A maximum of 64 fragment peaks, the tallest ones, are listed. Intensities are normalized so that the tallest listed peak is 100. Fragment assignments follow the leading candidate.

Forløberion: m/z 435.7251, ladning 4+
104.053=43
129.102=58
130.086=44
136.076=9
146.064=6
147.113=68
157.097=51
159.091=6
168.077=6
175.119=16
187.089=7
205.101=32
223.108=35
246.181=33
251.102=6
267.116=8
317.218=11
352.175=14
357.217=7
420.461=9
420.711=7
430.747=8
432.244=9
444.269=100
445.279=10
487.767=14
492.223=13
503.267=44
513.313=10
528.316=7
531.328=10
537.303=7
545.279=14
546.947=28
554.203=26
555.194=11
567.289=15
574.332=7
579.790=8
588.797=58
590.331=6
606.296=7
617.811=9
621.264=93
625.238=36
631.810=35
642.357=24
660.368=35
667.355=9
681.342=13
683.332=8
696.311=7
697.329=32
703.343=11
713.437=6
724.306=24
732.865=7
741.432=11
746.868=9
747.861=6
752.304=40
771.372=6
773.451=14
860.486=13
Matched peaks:
147.113 y1 +K
246.181 y2 +V
444.269 y7++
537.303 y9++ +AD
503.267 y12+++ +YRD
546.947 y13+++ +M
683.332 b11++
747.861 b12++ +E
129.102 y1-H2O
130.086 y1-NH3
357.217 y3-H2O
741.432 y6-H2O
205.101 a2
513.313 internal DKRL
104.053 imm M
136.076 imm Y
Proposed sequence: TMYRDADKRLDEVK
How sure: 99%
Alternative assignments: none
Elemental formula: C73H122N22O25S
Precursor mass error: +2.3 ppm
Intensity explained: 38%
Taxon: Akkermansia muciniphila
Order taken from the database: Y3-D5, A6-D7, K8-D11
Looks chimeric with: MSDNSIEEKVR, 3+, precursor 436.55. Ions: y1 175.119, y4 531.328, y5 660.368, y6 773.451, y7 860.486

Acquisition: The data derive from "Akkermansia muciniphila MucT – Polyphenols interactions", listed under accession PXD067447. Sample source (organism): Akkermansia muciniphila ATCC BAA-835. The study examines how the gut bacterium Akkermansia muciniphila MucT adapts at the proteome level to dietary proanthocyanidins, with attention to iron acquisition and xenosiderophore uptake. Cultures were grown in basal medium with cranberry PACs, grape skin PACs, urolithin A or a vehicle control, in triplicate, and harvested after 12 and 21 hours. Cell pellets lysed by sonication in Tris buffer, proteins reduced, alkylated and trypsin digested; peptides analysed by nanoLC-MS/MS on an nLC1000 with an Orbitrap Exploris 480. Recorded for this sample: strain: MucT (ATCC BAA-835); material: cells; medium: basal medium; treatment: vehicle control; time: 12 h. Proteolysis was carried out with trypsin. MS/MS on Orbitrap Exploris 480, fragmentation by HCD.